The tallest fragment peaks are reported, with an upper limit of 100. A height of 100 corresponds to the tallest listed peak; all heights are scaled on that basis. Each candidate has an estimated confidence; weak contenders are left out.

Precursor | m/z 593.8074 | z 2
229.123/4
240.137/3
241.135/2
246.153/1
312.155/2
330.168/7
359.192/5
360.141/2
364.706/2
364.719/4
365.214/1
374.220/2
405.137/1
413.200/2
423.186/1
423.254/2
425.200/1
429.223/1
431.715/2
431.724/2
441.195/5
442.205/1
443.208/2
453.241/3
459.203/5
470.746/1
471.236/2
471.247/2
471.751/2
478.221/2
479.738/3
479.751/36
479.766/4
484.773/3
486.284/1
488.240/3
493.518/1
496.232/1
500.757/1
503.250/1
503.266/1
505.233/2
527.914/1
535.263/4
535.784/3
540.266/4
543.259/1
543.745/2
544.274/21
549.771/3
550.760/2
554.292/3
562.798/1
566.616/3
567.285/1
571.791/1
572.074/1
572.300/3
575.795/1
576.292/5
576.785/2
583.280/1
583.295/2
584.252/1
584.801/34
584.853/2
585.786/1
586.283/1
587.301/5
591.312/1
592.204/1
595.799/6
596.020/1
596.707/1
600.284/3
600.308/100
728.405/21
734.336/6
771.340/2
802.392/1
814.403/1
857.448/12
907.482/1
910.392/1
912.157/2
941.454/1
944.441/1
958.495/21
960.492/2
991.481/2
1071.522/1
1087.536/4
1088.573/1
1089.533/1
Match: VETEKPEQAR
Estimated confidence: 99%
Mods: none; Calculated mass: 1185.5990 Da; Error: +1.1 ppm; Bond coverage: 8 of 9; Source protein: Protein HP-20 homolog (Q2KIT0); Species: Bos taurus; Neutral mass: 1185.600 Da; Order not shown by the fragments: A9-R10
Annotation: [(246.153, "y2"), (312.155, "b3-H2O"), (330.168, "b3"), (359.192, "int. TEK"), (360.141, "int. ETE"), (364.706, "y6 2+"), (374.220, "y3"), (429.223, "y7 2+"), (441.195, "b4-H2O"), (459.203, "b4"), (470.746, "y8-H2O 2+"), (471.236, "b8 2+"), (479.751, "y8 2+"), (503.250, "y4"), (535.263, "y9-H2O 2+"), (544.274, "y9 2+"), (583.280, "y5-NH3"), (584.801, "p-H2O 2+"), (587.301, "b5"), (600.308, "y5"), (728.405, "y6"), (857.448, "y7"), (941.454, "b8"), (958.495, "y8"), (1087.536, "y9")]

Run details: Origin (species): Bos taurus. Peptides were generated by digestion with trypsin. Instrument used: timsTOF Pro.